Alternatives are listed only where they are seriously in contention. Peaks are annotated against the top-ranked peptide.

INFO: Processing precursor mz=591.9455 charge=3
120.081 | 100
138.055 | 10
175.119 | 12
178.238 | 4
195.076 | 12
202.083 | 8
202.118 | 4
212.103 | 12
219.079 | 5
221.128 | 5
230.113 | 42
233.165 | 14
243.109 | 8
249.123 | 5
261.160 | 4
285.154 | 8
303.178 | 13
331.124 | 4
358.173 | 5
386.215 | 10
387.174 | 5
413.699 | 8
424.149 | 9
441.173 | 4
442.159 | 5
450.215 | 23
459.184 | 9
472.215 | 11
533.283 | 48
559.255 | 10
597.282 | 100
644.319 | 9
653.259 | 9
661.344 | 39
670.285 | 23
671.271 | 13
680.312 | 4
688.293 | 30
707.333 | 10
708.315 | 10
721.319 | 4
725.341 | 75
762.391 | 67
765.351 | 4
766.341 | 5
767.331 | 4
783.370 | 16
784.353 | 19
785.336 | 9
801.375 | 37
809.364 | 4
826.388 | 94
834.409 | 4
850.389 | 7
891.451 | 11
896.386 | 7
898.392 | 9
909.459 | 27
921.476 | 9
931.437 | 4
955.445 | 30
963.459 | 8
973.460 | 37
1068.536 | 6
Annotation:
- y(1), 175.119
- y(2), 303.178
- y(3), 450.215
- y(4), 597.282
- y(5), 725.341
- y(6), 826.388
- y(6)^2, 413.699
- y(7), 973.460
- b(2), 230.113
- b(3), 358.173
- b(4), 472.215
- b(5), 559.255
- b(6), 688.293
- b(7), 801.375
- y(3)-CH4SO, 386.215
- y(4)-CH4SO, 533.283
- y(5)-CH4SO, 661.344
- y(5)-NH3, 708.315
- y(6)-CH4SO, 762.391
- y(6)-NH3, 809.364
- y(7)-CH4SO, 909.459
- y(7)-H2O, 955.445
- y(8)-H2O, 1068.536
- b(2)-H2O, 212.103
- b(6)-H2O, 670.285
- b(6)-NH3, 671.271
- b(7)-H2O, 783.370
- b(7)-NH3, 784.353
- a(2), 202.118
- int(NS), 202.083
- int(FT-CO), 221.128
- int(LF-CO), 233.165
- int(QN), 243.109
- int(FT), 249.123
- int(LF), 261.160
- int(NSE), 331.124
- int(QNSE), 459.184
- imm F, 120.081
Candidate: TQQNSELFTQFM(+15.99)QR
Confidence: firm, 99%
Modified residues: oxidation on M12
Formula: C75H116N22O26S
Monoisotopic mass: 1772.8152 Da
Intensity explained: 85%
Bonds covered: 12 of 13
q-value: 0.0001
Observed mass: 1772.815 Da
Order taken from the database: T1-Q2

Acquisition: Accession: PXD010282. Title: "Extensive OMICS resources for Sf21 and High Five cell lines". Organisms in this study: Spodoptera frugiperda and Trichoplusia ni. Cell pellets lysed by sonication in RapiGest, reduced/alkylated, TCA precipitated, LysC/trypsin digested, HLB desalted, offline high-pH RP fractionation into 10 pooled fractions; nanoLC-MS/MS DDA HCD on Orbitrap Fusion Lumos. Sample conditions: strain: High Five; material: cells; extract: tryptic peptides, high pH reversed-phase prefractionated; method: MaxQuant Andromeda peak list, HCD FTMS. Digested with trypsin. Fragment m/z values are singly charged equivalents where a charge could be assigned, and as recorded otherwise.